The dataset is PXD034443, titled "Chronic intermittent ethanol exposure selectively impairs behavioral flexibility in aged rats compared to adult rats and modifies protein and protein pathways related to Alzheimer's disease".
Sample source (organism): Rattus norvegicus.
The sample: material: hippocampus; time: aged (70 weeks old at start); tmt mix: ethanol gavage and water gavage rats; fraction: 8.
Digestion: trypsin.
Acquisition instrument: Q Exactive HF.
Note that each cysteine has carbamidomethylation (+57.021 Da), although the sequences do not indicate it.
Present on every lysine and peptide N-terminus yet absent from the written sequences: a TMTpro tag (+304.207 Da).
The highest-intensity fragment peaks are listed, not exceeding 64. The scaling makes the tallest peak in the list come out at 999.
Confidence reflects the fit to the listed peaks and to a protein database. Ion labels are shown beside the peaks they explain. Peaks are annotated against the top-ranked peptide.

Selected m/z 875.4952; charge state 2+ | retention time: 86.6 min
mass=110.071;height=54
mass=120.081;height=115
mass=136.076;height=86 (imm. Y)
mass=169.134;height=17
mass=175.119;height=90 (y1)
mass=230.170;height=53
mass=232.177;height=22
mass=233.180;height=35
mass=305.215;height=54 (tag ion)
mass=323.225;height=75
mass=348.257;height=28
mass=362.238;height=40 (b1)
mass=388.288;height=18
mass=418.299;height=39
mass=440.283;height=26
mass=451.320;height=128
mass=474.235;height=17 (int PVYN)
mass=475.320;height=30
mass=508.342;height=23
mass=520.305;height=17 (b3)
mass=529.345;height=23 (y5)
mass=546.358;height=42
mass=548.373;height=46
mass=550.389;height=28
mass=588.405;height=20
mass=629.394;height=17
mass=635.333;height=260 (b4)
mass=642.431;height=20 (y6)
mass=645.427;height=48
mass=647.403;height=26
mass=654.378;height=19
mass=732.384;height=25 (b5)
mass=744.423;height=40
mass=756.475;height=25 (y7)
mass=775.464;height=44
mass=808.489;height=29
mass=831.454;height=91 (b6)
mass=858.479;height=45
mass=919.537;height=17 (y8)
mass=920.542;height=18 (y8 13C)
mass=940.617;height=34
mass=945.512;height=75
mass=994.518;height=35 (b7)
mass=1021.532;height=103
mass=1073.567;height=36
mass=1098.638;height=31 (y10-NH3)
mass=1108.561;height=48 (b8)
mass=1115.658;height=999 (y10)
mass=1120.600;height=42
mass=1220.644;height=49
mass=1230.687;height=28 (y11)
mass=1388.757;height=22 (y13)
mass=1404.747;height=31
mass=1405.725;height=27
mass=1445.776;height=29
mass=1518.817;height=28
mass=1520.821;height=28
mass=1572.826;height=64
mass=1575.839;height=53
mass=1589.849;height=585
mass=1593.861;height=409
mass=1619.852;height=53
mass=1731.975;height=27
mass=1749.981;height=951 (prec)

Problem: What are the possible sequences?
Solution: GGTDPVYNIGALLR
Est. probability: 0.99
Other possibilities: -

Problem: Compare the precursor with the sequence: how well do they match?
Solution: m/z calculated: 875.4946. Resulting error: +0.7 ppm.

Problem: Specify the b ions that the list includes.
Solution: b1, b3, b4, b5, b6, b7 and b8.

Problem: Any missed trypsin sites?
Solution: Missed sites: 0.